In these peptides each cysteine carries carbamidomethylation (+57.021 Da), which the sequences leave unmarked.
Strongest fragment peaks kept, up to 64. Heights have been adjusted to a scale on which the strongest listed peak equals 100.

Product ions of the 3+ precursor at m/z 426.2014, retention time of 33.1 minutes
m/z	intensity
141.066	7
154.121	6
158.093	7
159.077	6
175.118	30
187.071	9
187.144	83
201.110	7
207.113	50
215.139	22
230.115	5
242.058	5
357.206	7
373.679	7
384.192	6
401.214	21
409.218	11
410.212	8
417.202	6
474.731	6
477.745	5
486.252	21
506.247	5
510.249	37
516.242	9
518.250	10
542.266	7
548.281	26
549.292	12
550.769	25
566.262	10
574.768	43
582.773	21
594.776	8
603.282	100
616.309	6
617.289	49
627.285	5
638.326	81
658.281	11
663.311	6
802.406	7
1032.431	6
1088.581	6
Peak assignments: 158.093 -> y1-NH3, 175.118 -> y1, 201.110 -> y3(2+), 230.115 -> a3, 384.192 -> y3-NH3, 401.214 -> y3, 410.212 -> y6(2+), 474.731 -> y7(2+), 510.249 -> y8(2+), 548.281 -> y4, 566.262 -> y9-NH3(2+), 574.768 -> y9(2+), 594.776 -> y10-NH3(2+), 603.282 -> y10(2+), 663.311 -> y5
Match: AGEAERDFPER
Estimated confidence: 99%
Mods: none
Mass error: -1.6 ppm
Bonds covered: 9 of 10
Source protein: Staphylococcal nuclease domain-containing protein 1 (BV898_06645, A0A1W0WW52)
Organism: Hypsibius exemplaris
Observed mass: 1275.582 Da
Residues the ladder does not order: P9-E10

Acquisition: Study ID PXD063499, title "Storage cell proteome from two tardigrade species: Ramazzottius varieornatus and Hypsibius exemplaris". The study covers Ramazzottius varieornatus and Hypsibius exemplaris. Sample details: material: storage cells; treatment: starved 48 h. The digestion used trypsin. MS/MS on Orbitrap Exploris 480, fragmentation by HCD.